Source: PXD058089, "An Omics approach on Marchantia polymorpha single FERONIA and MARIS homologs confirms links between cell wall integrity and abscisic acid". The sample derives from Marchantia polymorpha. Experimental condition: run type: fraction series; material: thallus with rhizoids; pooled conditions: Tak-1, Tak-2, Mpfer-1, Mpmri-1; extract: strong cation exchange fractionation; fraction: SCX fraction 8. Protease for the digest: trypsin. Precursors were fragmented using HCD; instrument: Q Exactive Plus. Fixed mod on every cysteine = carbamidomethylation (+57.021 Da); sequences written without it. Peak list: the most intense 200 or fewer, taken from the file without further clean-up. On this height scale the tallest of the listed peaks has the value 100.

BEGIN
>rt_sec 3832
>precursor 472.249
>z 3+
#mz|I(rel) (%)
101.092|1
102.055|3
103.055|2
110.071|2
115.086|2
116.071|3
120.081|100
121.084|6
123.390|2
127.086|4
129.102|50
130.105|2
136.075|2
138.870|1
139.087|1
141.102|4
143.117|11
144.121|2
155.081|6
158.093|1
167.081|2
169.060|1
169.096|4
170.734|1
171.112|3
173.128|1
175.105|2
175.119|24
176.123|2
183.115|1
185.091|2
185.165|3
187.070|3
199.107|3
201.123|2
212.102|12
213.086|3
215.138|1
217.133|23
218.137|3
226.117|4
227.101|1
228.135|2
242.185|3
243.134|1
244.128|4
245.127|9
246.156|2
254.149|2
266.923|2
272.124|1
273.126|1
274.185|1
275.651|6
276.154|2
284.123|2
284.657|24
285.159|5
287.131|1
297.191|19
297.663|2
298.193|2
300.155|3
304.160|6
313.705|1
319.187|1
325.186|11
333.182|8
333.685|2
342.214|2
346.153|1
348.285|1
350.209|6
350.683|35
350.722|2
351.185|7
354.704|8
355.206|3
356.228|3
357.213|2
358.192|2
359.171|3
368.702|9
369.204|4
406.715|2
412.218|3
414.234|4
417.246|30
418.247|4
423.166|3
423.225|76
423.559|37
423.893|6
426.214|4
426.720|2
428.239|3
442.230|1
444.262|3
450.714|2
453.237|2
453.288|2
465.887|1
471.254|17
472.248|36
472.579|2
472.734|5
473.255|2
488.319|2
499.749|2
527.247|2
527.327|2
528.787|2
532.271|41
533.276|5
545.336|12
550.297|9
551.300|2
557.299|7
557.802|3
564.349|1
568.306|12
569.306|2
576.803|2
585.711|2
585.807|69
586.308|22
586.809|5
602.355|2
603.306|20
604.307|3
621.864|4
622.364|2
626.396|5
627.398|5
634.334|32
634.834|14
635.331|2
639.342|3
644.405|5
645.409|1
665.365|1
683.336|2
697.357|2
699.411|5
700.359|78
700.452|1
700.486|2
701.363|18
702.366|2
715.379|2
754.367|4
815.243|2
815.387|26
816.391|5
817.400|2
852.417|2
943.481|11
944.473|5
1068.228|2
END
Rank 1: FPGGIKDPADLER - 0.99
Modifications: none
Molecular formula: C63H99N17O20
Calculated mass: 1413.7252 Da
Share of listed intensity explained: 73%
Bond coverage: 12 of 12
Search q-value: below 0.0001
Source protein: ribose-5-phosphate isomerase (AXG93_4332s1150, A0A176W2D7)
Organism: Marchantia polymorpha
Measured neutral mass: 1413.725 Da
Identified fragments: 120.081 [immonium F] | 700.359 [y6] | 423.225 [y12^3] | 585.807 [y11^2] | 532.271 [y4] | 423.559 [y12^3+i] | 472.248 [prec^3] | 350.683 [y6^2] | 634.334 [y12^2] | 417.246 [y3] | 815.387 [y7] | 175.119 [y1] | 217.133 [a2] | 586.308 [y11^2+i] | 603.306 [y5] | 701.363 [y6+i] | 634.834 [y12^2+i] | 568.306 [int(PGGIKD)] | 212.102 [int(PGG)] | 325.186 [int(PGGI)] | 143.117 [int(GI-CO)] | 943.481 [y8] | 245.127 [b2] | 557.299 [y10^2] | 351.185 [y6^2+i] | 121.084 [immonium F+i] | 155.081 [int(PG)] | 304.160 [y2] | 423.893 [y12^3+2i] | 533.276 [y4+i] | 586.809 [y11^2+2i] | 816.391 [y7+i] | 127.086 [int(PG-CO)] | 418.247 [y3+i] | 169.096 [int(PA)] | 141.102 [int(PA-CO)] | 414.234 [int(GIKD)] | 244.128 [int(KD)] | 242.185 [int(IK)] | 412.218 [int(KDPA)] | 171.112 [int(GI)] | 102.055 [immonium E] | 604.307 [y5+i] | 213.086 [int(DP)] | 356.228 [int(GGIK)] | 187.070 [int(AD)] | 359.171 [b4] | 557.802 [y10^2+i] | 300.155 [int(ADL)] | 218.137 [a2+i] | 284.123 [int(DPA)] | 185.091 [int(DP-CO)] | 697.357 [b7-H2O] | 702.366 [y6+2i] | 635.331 [y12^2+2i] | 683.336 [y6-NH3] | 569.306 [int(PGGIKD)+i] | 528.787 [y9^2] | 472.579 [prec^3+i] | 715.379 [b7] | 499.749 [b10^2] | 576.803 [y11-H2O^2] | 817.400 [y7+2i] | 358.192 [b7^2] | 406.715 [b8^2] | 176.123 [y1+i] | 357.213 [int(IKD)] | 228.135 [int(GGI)] | 144.121 [int(GI-CO)+i] | 158.093 [y1-NH3] | 215.138 [int(LE-CO)] | 243.134 [int(LE)] | 287.131 [y2-NH3]